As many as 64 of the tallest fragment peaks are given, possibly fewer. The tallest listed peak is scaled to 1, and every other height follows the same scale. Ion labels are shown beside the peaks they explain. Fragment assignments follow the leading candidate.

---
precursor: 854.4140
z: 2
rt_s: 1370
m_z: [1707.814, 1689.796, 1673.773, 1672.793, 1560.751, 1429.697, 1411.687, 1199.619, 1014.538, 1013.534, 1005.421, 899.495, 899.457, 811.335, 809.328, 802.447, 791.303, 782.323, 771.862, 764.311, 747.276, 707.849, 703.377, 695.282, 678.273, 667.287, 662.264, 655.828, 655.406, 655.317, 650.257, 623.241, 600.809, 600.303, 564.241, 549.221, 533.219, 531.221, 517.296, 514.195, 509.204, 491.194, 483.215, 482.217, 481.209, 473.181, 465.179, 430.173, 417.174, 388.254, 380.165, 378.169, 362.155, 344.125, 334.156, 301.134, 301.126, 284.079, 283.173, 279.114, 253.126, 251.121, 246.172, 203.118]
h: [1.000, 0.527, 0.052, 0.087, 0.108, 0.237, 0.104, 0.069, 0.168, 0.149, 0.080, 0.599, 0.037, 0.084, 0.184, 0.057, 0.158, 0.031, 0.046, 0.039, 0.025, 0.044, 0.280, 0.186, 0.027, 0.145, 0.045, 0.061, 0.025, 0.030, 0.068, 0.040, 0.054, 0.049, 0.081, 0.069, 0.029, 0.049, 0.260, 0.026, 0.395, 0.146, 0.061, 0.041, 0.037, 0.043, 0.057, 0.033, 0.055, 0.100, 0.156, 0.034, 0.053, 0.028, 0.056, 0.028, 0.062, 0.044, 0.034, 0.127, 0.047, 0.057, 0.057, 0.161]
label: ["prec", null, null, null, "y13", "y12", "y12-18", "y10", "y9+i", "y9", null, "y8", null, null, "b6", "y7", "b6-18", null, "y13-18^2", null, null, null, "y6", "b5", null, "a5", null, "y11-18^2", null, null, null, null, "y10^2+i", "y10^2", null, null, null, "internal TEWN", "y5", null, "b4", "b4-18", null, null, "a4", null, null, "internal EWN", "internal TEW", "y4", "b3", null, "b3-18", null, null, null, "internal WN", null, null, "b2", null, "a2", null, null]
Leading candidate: FMTEWNPVWEAAVK [confident]
Modified residues: none
Calculated mass: 1706.8127 Da
Bonds covered: 10 of 13
Protein: FACT complex subunit SPT16 (SPT16, P32558)
Position in protein: 143-156
Organism: Saccharomyces cerevisiae
Measured neutral mass: 1706.813 Da
Residues whose order the peaks leave open: A11-K14

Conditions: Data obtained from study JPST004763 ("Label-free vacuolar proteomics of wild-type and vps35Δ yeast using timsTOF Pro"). Sampled organism(s): Saccharomyces cerevisiae. Sample conditions: strain: BY4741; material: isolated vacuoles; genotype: vps35 deletion; time: stationary phase. enzyme=trypsin. The peptides were measured on timsTOF Pro.